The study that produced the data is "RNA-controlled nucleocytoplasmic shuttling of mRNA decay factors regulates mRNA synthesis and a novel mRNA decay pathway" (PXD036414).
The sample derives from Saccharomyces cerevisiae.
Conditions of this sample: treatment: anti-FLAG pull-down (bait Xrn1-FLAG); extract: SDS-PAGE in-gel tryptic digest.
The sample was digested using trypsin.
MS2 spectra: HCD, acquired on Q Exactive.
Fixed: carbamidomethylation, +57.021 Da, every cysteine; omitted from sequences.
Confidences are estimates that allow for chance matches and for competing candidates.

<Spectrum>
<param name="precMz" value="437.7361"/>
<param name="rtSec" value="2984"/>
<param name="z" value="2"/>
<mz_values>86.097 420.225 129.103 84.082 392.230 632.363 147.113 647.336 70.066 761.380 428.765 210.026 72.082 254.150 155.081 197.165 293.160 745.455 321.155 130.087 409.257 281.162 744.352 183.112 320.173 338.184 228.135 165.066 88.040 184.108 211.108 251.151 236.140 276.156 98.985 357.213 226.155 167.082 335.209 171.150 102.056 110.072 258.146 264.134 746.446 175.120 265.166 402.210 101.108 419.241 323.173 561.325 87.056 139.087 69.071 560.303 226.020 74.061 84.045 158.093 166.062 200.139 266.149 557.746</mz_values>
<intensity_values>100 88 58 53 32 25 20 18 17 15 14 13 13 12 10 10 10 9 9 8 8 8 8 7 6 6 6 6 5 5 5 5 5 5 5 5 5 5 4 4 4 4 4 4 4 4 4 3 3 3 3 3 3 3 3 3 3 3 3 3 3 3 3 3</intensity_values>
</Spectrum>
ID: INSNDAIK (prob. 99%)
Modifications: none
Matched intensity: 43%
Cleavages seen: 4 of 7
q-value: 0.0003
Protein: Protein translocation protein SEC63 (SEC63, P14906)
Assigned peaks: 84.082 K-NH3 immonium, 86.097 L/I immonium, 87.056 N immonium, 88.040 D immonium, 101.108 K immonium, 129.103 y1-H2O+, 130.087 y1-NH3+, 147.113 y1+, 200.139 a2+, 211.108 b2-NH3+, 228.135 b2+, 560.303 y5+, 647.336 y6+, 744.352 y7-NH3+, 761.380 y7+